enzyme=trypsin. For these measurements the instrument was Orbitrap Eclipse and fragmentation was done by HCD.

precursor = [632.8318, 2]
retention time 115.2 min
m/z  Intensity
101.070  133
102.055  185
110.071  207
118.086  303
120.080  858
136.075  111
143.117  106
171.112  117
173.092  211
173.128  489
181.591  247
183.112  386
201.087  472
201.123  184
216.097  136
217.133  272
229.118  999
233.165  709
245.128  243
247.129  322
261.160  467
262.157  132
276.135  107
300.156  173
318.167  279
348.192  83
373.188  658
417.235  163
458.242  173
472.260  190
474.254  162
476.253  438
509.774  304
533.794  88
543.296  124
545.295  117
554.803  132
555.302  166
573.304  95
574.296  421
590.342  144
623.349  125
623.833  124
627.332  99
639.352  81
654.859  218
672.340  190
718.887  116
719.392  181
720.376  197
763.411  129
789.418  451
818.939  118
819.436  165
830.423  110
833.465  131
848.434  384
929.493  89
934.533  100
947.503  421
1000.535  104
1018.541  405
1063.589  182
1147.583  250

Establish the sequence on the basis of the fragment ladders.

The precursor has m/z 632.8318 and charge 2+, which gives a neutral mass of 1263.649 Da.

We read the y series from the C-terminus, starting from water plus a proton (19.018):
y1 118.086: +99.068 = V
y2 247.129: +129.043 = E
y3 318.167: +71.038 = A
y4 417.235: +99.068 = V
y5 545.295: +128.060 = Q
y7 789.418: +244.123 = a gap (could be F + P, or L/I + M, in either order)
From the last y ion up to MH+: 475.24 = an unresolved gap

b ladder (N-terminus first), start = proton (1.007):
b2 261.160: +260.153 = a gap (could be F + L/I, in either order)
b3 348.192: +87.032 = S
b4 476.253: +128.061 = Q
b5 573.304: +97.051 = P
b6 720.376: +147.072 = F
b7 848.434: +128.058 = Q
b8 947.503: +99.069 = V
b9 1018.541: +71.038 = A
b10 1147.583: +129.042 = E
Remaining mass between the last b ion and MH+ - H2O: 99.06 = V

Reading, N- to C-terminus: <gap 260.153>SQPFQVAEV (unresolved stretches are given as masses).

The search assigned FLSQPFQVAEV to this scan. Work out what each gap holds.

260.153 = FL (calculated 260.152)
Total: 1263.650 Da calculated, 1263.649 Da from the precursor.

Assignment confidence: 0.99
Explained peaks: y1 118.086 | y2 247.129 | y3 318.167 | y4 417.235 | y5 545.295 | y7 789.418 | b2 261.160 | b3 348.192 | b4 476.253 | b5 573.304 | b6 720.376 | b7 848.434 | b8 947.503 | b9 1018.541 | b10 1147.583 | y2-H2O 229.118 | y3-H2O 300.156 | b4-H2O 458.242 | b5-H2O 555.302 | b7-H2O 830.423 | b8-H2O 929.493 | b9-H2O 1000.535 | a2 233.165 | parent-H2O²⁺ 623.833 | internal-VA-CO 143.117 | internal-VA 171.112 | internal-AE-CO 173.092 | internal-LS-CO 173.128 | internal-LS-H2O 183.112 | internal-AE 201.087 | internal-LS 201.123 | internal-SQ 216.097 | internal-PF-CO 217.133 | internal-PF 245.128 | internal-FQ 276.135 | internal-QPF 373.188 | internal-PFQV 472.260 | internal-PFQVA 543.296 | internal-PFQVAE 672.340 | imm Q 101.070 | imm E 102.055 | imm F 120.080